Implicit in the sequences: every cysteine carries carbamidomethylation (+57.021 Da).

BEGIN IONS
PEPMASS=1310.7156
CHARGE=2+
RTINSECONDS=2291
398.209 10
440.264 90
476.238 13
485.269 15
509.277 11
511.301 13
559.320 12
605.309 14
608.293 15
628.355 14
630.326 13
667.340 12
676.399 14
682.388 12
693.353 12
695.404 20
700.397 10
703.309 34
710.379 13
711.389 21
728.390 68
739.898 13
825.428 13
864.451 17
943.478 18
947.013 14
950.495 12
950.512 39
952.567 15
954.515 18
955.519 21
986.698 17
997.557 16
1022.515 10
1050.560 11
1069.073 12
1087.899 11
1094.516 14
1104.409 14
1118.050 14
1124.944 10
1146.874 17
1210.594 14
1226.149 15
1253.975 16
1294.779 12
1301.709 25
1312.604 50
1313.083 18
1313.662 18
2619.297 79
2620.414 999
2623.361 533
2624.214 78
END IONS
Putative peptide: VANSLAATPQPPAPILEPSAPSAPPAR (confidence 90%)
PTMs: none | Chemical formula: C117H190N32O36 | Error: +5.6 ppm | Backbone bonds with an ion: 7 of 26 | Source protein: Polar localization protein TipN (tipN, A0A0H3C899) | Taxon: Caulobacter vibrioides | Observed mass: 2619.417 Da
Identified fragments: 440.264 y4 | 485.269 b5 | 511.301 y5 | 700.397 a8 | 710.379 b8-H2O | 728.390 b8 | 947.013 y19²⁺ | 950.512 y10 | 997.557 y20²⁺ | 1050.560 b11 | 1301.709 parent-H2O²⁺ | 2620.414 parent

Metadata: Species: Caulobacter vibrioides NA1000. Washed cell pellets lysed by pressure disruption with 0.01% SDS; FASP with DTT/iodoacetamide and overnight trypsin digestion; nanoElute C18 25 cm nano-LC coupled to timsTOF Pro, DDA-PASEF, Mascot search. enzyme=trypsin. The instrument in this experiment was timsTOF Pro.